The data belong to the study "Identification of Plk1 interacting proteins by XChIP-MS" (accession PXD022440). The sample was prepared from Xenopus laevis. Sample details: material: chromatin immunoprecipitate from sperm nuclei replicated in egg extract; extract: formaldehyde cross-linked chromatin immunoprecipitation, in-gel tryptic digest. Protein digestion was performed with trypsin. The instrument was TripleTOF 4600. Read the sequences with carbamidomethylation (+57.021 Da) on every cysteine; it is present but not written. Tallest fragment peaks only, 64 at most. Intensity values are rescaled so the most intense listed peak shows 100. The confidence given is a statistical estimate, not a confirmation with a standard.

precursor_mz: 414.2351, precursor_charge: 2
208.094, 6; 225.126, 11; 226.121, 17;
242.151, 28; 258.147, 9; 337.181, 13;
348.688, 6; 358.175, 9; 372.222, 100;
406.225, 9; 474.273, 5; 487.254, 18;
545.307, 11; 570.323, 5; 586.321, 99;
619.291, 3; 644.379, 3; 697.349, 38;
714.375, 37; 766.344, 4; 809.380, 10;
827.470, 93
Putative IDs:
1) LQVDPQK (0.50)
2) IQVDPQK (0.50)
Peak labels (top candidate): y3 (372.222) | y5 (586.321) | precursor (827.470) | y6-NH3 (697.349) | y6 (714.375) | b2 (242.151) | y4 (487.254) | internal-PQ (226.121) | b2-NH3 (225.126) | y2-NH3 (258.147) | y6-H2O++ (348.688)